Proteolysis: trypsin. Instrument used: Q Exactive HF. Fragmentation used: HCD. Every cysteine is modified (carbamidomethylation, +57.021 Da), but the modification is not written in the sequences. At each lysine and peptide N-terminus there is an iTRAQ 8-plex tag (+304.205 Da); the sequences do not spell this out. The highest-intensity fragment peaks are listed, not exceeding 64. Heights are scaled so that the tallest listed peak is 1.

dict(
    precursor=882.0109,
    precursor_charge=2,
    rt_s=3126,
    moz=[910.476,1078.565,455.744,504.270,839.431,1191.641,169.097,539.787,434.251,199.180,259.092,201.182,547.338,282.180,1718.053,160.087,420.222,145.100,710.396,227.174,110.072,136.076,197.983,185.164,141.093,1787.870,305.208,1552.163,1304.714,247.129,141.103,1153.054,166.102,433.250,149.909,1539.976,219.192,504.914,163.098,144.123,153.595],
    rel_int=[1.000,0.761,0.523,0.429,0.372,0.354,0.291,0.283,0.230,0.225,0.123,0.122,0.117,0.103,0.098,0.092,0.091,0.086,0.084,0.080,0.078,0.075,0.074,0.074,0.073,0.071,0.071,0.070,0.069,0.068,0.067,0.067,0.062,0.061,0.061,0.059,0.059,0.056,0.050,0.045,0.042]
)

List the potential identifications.
1) EIYEAPALLVLID, probability 0.99

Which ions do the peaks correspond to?
b5 (910.476), b7 (1078.565), b4 (839.431), b8 (1191.641), int. AP (169.097), b1 (434.251), int. LL-CO (199.180), b2 (547.338), int. PAL (282.180), b3 (710.396), int. LL (227.174), imm(Y) (136.076), cleaved tag (305.208), b9 (1304.714), y2 (247.129), int. AP-CO (141.103)

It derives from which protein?
Argininosuccinate synthase (argG, B0JM14), residues 272 to 284.